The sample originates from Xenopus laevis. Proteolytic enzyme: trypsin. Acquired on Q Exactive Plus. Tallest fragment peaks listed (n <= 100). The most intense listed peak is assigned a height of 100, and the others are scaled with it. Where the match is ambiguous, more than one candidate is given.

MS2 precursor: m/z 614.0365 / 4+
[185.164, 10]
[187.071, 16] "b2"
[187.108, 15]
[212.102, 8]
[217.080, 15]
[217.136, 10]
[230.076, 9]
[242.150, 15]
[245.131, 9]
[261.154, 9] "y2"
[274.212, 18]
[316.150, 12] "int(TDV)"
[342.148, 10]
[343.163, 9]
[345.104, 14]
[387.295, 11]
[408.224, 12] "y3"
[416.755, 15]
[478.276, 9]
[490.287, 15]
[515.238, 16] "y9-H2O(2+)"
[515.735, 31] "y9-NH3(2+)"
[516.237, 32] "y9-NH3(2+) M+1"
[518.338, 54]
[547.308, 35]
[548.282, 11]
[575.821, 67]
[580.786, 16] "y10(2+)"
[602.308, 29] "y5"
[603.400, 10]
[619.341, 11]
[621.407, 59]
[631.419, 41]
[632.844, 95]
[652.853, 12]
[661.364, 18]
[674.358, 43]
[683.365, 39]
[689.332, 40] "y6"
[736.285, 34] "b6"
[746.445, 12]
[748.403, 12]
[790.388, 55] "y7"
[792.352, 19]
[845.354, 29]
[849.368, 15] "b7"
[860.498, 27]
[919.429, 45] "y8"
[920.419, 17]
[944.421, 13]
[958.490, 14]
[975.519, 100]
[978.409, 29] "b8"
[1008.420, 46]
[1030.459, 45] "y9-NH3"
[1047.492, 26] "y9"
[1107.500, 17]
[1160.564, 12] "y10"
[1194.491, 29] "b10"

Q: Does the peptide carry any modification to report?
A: No.

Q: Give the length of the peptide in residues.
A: 21 residues in total.

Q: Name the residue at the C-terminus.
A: Lysine, written K.

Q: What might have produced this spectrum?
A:
- DAYDRDLETDVIQETSGHFNK: 99%

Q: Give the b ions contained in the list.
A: b2, b6, b7, b8 and b10.

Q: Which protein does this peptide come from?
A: Annexin (anxa6.L, Q6GNT0), residues 134 to 154 (not unique: other genes encoding it, 1).